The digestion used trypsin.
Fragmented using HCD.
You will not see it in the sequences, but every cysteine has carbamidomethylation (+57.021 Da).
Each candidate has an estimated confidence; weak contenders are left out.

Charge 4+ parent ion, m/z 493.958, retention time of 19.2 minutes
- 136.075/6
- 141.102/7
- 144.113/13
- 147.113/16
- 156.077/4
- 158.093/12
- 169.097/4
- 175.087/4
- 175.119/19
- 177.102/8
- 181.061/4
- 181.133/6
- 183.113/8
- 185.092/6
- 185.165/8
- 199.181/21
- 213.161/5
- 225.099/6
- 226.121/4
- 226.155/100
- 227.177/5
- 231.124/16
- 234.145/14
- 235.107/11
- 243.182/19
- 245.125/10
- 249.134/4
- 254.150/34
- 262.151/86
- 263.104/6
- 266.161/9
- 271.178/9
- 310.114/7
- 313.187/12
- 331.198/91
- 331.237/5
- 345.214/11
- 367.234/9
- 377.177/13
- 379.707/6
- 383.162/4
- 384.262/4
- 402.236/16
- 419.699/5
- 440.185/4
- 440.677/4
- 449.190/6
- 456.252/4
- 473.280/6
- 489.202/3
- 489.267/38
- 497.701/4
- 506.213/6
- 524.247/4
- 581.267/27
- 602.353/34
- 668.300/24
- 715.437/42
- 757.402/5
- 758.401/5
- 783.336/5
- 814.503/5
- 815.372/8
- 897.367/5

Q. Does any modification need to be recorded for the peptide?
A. Yes, as follows: oxidation on M10.

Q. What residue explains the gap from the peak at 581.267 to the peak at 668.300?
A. It works out to 87.033, which fits serine (S) (residue mass 87.032).

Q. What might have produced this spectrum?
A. KHGDEDTNNM[Oxidation]FSGFDSR [0.99]

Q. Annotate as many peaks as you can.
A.
ion	m/z
y1-NH3	158.09
y1	175.12
y2-NH3	245.13
b2-NH3	249.13
y2	262.15
b2	266.16
internal HGD	310.11
y3	377.18
b7-H2O^2	383.16
b8-H2O^2	440.19
b8-NH3^2	440.68
b8^2	449.19
b9-NH3^2	497.70
b9^2	506.21
y4	524.25
y5	581.27
y6	668.30
b7	783.34
y7	815.37
b8	897.37

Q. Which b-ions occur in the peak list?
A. b2, b7, b8 and b9.

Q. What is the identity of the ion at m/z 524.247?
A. The peak at m/z 524.247 is y4: the last 4 residues (FDSR), charge 1+.

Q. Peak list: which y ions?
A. y1, y2, y3, y4, y5, y6 and y7.